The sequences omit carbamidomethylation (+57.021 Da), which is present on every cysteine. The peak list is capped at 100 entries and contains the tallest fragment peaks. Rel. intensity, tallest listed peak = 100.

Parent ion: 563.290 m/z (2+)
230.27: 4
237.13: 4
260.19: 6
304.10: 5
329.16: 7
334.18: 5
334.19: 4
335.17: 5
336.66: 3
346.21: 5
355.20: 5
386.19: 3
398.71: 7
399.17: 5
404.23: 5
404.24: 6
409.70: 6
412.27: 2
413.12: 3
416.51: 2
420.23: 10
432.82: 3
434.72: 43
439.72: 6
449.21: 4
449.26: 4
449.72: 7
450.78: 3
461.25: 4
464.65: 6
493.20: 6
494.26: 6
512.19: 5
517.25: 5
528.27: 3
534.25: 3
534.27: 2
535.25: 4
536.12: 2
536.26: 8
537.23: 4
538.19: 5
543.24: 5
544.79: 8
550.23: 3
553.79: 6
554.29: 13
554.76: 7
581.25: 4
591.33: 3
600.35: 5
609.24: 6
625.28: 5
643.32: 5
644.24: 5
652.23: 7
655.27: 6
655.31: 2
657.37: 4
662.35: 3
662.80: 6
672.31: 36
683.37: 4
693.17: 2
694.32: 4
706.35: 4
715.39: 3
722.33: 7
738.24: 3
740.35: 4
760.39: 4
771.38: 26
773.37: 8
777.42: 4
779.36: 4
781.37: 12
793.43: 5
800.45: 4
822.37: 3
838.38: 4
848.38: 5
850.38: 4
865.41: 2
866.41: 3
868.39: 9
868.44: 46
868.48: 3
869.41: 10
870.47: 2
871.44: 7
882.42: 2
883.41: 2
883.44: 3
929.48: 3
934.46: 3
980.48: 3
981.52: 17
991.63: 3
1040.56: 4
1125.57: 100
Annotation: 1125.57: parent, 868.44: y7, 434.72: y7++, 672.31: y5, 771.38: y6, 981.52: y8, 554.29: parent-H2O++, 420.23: y3, 722.33: internal-PVHDCL, 260.19: y2, 609.24: internal-PVHDC, 655.27: y5-NH3, 512.19: internal-VHDC, 355.20: b4, 517.25: y4-H2O, 848.38: b8-H2O, 535.25: y4, 706.35: b7, 413.12: internal-HDC, 336.66: y5++, 386.19: y6++, 591.33: b6
First choice: SGLPVHDCLK
Assignment confidence: very strong
Could also be: none found
PTMs: only the fixed ones; Molecular formula: C48H80N14O15S; Theoretical neutral mass: 1124.5648 Da; Cleavages seen: 7 of 9; From protein: TadB-related pilus assembly protein CpaG (cpaG, A0A0H3CC65); Protein positions: 167-176; Organism: Caulobacter vibrioides

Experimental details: organism=Caulobacter vibrioides NA1000. Sample conditions: strain: NA1000; medium: PYE. Protease for the digest: trypsin. MS/MS acquired on timsTOF Pro.